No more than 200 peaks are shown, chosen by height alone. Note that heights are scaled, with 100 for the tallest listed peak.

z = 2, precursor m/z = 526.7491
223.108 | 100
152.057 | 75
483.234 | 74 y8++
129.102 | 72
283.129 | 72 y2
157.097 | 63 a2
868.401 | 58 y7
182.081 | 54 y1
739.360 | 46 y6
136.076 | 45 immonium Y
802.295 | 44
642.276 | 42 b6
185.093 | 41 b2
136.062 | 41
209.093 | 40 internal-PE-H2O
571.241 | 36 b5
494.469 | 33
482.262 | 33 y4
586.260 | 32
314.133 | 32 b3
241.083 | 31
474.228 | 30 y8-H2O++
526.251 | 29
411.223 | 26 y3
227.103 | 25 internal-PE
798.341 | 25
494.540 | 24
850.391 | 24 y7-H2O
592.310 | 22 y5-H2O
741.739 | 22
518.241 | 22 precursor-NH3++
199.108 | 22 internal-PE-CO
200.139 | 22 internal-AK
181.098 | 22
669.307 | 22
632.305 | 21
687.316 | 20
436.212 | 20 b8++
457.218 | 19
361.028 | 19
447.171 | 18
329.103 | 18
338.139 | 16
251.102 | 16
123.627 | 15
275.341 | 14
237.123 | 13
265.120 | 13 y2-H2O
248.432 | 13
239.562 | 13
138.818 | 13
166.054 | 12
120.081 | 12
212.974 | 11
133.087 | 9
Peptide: SPEEQAKTY, probability 99%
Elemental formula: C45H69N11O18 | Monoisotopic mass: 1051.4822 Da | Mass error: +1.4 ppm | Explained intensity: 51% | Bond coverage: 7 of 8 | Precursor neutral mass: 1051.484 Da | Residues the ladder does not order: E4-Q5

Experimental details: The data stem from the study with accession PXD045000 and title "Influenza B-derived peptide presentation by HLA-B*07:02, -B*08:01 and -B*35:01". Taxonomy: Homo sapiens. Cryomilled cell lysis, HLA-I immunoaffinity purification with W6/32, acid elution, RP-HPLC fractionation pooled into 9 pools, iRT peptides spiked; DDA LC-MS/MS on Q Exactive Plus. Sample details: strain: C1R.B*35:01; material: B-lymphoblastoid cells; genotype: transfected with HLA-B*35:01; treatment: uninfected; extract: HLA class I peptides immunopurified with W6/32 antibody; fraction: pool 5. The analysis was done without digesting the sample with a protease.